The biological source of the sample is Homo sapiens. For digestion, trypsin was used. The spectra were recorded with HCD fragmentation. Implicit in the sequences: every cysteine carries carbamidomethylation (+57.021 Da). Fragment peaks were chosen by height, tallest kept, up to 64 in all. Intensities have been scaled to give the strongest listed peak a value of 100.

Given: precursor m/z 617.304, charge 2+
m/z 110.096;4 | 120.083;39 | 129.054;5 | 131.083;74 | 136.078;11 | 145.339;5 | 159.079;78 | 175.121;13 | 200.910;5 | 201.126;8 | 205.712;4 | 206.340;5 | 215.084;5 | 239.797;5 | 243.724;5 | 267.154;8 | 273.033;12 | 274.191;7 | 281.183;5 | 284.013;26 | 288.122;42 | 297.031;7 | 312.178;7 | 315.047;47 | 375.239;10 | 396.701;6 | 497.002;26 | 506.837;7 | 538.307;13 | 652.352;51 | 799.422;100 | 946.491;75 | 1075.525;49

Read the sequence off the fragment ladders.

Precursor: m/z 617.304; charge: 2+; neutral mass: 1232.593 Da.

y ions in order from the C-terminus, measured from water plus a proton (19.018):
y1 175.121: +156.103 = R
y2 274.191: +99.070 = V
y3 375.239: +101.048 = T
y4 538.307: +163.068 = Y
y5 652.352: +114.045 = N
y6 799.422: +147.070 = F
y7 946.491: +147.069 = F
y8 1075.525: +129.034 = E
Delta (MH+ - last y): 158.08 = a gap that fits A + S, or G + T (order open)

Stepping through the b ions from the N-terminus, beginning from a proton (1.007):
b2 159.079: +158.072 = a gap that fits A + S, or G + T (order open)
b3 288.122: +129.043 = E

Result: {158.072}EFFNYTVR, incomplete where a mass is shown.

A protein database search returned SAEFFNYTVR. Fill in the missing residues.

- SA: calculated 158.069, observed 158.072
Calculated mass 1232.583 Da; observed 1232.593 Da.

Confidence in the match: high, 99%
Peaks accounted for: 175.121 = y1; 274.191 = y2; 375.239 = y3; 538.307 = y4; 652.352 = y5; 799.422 = y6; 946.491 = y7; 1075.525 = y8; 159.079 = b2; 288.122 = b3; 131.083 = a2; 201.126 = internal-TV; 120.083 = immonium F; 136.078 = immonium Y